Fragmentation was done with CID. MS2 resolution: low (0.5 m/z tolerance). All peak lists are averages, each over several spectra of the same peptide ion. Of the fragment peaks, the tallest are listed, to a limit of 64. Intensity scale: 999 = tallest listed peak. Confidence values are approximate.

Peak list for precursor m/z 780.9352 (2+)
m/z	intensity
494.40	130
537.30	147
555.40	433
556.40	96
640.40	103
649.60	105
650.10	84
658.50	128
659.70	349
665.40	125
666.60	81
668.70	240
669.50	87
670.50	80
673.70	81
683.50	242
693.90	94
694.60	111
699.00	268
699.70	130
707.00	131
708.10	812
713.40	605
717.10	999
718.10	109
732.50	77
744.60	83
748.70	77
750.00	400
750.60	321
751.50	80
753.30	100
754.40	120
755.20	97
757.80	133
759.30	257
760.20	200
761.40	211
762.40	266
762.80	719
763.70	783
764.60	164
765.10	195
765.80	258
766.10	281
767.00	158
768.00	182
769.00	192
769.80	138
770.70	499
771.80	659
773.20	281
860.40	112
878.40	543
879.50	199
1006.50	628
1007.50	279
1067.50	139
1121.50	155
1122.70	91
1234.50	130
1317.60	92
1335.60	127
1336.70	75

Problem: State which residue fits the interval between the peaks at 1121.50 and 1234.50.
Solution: The gap amounts to 113.00; the matching residue is leucine or isoleucine (L/I) at residue mass 113.08.

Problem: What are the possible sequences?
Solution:
1. KPTLDKPSAETFVK (confidence 99%)

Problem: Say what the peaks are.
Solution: 494.40 [y4+], 537.30 [b5-H2O+], 555.40 [b5+], 556.40 [b5+ isotope], 665.40 [b6-H2O+], 683.50 [b6+], 694.60 [y6+], 708.10 [b13++ or y13-H2O++], 717.10 [y13++], 762.40 [b7-H2O+], 771.80 [precursor-H2O++], 878.40 [y8+], 879.50 [y8+ isotope], 1006.50 [y9+], 1007.50 [y9+ isotope], 1067.50 [b10+], 1121.50 [y10+], 1122.70 [y10+ isotope], 1234.50 [y11+], 1335.60 [y12+], 1336.70 [y12+ isotope]

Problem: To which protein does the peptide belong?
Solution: Very-long-chain 3-oxoacyl-CoA reductase (Hsd17b12, Q6P7R8), residues 244 to 257.

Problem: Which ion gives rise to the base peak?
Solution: At m/z 717.10 the ion is y13++, which denotes the last 13 residues (PTLDKPSAETFVK), charge 2+.

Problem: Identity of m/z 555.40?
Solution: At m/z 555.40: b5+, corresponding to the first 5 residues (KPTLD), charge 1+.

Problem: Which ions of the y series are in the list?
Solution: y4, y6, y8, y9, y10, y11, y12 and y13.